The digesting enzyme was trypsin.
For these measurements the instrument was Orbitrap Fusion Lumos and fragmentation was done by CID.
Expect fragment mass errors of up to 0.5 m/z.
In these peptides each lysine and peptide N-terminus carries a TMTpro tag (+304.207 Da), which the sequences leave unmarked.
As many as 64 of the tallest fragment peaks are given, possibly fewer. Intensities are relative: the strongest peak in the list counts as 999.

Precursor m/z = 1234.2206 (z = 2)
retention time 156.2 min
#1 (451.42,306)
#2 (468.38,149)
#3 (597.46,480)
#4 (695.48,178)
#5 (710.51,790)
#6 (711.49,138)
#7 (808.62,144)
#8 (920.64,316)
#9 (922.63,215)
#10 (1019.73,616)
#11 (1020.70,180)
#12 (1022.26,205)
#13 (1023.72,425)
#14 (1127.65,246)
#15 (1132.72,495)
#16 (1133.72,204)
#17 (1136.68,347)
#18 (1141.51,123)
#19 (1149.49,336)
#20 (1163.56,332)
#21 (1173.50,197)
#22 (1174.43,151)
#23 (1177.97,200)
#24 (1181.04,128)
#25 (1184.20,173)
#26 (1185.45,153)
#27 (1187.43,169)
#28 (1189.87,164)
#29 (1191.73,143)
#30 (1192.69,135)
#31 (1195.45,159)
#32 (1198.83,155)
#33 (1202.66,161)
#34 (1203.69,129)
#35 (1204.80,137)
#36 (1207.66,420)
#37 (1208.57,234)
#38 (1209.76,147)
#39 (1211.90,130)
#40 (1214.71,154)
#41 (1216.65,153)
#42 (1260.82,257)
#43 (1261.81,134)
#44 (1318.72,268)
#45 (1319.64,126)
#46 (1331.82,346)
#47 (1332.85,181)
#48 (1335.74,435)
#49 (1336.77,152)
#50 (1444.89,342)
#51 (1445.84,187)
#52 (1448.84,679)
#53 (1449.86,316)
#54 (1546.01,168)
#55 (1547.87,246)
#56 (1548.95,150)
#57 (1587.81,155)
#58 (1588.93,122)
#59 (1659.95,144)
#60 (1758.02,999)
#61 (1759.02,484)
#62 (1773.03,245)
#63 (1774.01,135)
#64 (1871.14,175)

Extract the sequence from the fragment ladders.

A precursor at m/z 1234.2206 with charge 2+ means a neutral mass of 2466.427 Da.

y ions, from the C-terminus, starting at water plus a proton (19.018):
y1 451.42: +432.40 = K(+304.21)
y3 695.48: +244.06 = a mass that would fit D + E, or F + P, or L/I + M, or M(+15.99) + P
y4 808.62: +113.14 = L/I
y5 922.63: +114.01 = N
y6 1023.72: +101.09 = T
y7 1136.68: +112.96 = L/I
y8 1207.66: +70.98 = A
y9 1335.74: +128.08 = Q
y10 1448.84: +113.10 = L/I
y11 1547.87: +99.03 = V
y13 1758.02: +210.15 = a mass that would fit L/I + P
y14 1871.14: +113.12 = L/I
Last y ion to MH+: 596.29 = a mass that would fit E + Y, after taking off the terminal +304.21

b series, N-terminal residue first, counted from a proton (1.007):
b1 468.38: +467.37 = Y with the terminal +304.21
b2 597.46: +129.08 = E
b3 710.51: +113.05 = L/I
b5 920.64: +210.13 = a mass that would fit L/I + P
b6 1019.73: +99.09 = V
b7 1132.72: +112.99 = L/I
b8 1260.82: +128.10 = Q
b9 1331.82: +71.00 = A
b10 1444.89: +113.07 = L/I
b11 1546.01: +101.12 = T
b12 1659.95: +113.94 = N
b13 1773.03: +113.08 = L/I
Delta (MH+ - H2O - last b): 676.39 = a gap that this step does not resolve

From these steps alone: YEL<gap 210.13>VLQALTNL<gap 244.06>K. Read L as L or I.

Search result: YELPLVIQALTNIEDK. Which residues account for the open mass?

Gap 210.13 -> PL (210.137)
Gap 244.06 -> ED (244.070)
Whole peptide: calculated 2466.423 Da, measured 2466.427.

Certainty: 99%
Peak assignments: y1+ 451.42; y3+ 695.48; y4+ 808.62; y5+ 922.63; y6+ 1023.72; y7+ 1136.68; y8+ 1207.66; y9+ 1335.74; y10+ 1448.84; y11+ 1547.87; y13+ 1758.02; y14+ 1871.14; b1+ 468.38; b2+ 597.46; b3+ 710.51; b5+ 920.64; b6+ 1019.73; b7+ 1132.72; b8+ 1260.82; b9+ 1331.82; b10+ 1444.89; b11+ 1546.01; b12+ 1659.95; b13+ 1773.03; y9-NH3+ 1318.72; b3+ isotope 711.49; b6+ isotope 1020.70; b7+ isotope 1133.72; y8+ isotope 1208.57; b8+ isotope 1261.81; y9-NH3+ isotope 1319.64; b9+ isotope 1332.85; y9+ isotope 1336.77; b10+ isotope 1445.84; y10+ isotope 1449.86; y11+ isotope 1548.95; y13+ isotope 1759.02; b13+ isotope 1774.01